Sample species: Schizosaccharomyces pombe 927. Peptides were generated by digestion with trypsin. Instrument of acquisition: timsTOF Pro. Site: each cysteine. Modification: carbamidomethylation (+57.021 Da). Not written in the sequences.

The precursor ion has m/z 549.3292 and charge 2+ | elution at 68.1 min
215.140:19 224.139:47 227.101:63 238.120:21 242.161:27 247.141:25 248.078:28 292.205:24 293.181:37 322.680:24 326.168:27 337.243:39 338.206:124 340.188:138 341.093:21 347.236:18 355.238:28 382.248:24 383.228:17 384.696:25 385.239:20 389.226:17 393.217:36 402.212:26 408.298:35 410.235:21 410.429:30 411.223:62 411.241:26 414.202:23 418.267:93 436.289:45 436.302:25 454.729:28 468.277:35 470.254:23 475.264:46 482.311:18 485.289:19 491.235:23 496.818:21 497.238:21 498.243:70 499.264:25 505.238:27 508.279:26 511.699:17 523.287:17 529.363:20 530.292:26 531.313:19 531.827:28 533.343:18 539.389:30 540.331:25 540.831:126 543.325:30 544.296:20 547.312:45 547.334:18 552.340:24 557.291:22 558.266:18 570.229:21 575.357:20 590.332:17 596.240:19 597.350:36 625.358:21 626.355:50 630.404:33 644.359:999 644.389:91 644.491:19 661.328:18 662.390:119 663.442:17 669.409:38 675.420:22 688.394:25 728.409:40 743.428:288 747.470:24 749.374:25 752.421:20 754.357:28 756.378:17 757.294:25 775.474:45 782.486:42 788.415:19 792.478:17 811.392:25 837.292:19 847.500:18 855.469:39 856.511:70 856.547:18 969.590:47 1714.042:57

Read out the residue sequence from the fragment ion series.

The neutral mass is 1096.644 Da for the 2+ precursor at m/z 549.3292.

From the C-terminus, the y series, with water plus one proton (19.018) as its origin:
y? 418.267: +399.249 = a gap, not read here
y? 547.312: +129.045 = E
y? 644.359: +97.047 = P
y? 743.428: +99.069 = V
y? 856.511: +113.083 = L/I
y? 969.590: +113.079 = L/I
MH+ exceeds the last y ion by 128.06, corresponding to Q

The steps fix QLLVPE[399.249], where a mass stands for residues that they leave open. L = Leu or Ile.

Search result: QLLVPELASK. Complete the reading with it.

The gap of 399.249 is LASK, calculated 399.248.
Whole peptide: calculated 1096.649 Da, measured 1096.644.

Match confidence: 99%
Matched peaks:
224.139  b(2)-H2O
227.101  internal PE
322.680  y(6)++
326.168  internal VPE
338.206  b(3)-NH3
340.188  internal PEL
355.238  b(3)
411.223  internal PELA
418.267  y(4)
436.289  b(4)-H2O
530.292  y(5)-NH3
533.343  b(5)-H2O
540.331  parent-H2O++
547.312  y(5)
626.355  y(6)-H2O
644.359  y(6)
662.390  b(6)-H2O
743.428  y(7)
775.474  b(7)-H2O
847.500  b(8)-NH3
856.511  y(8)
969.590  y(9)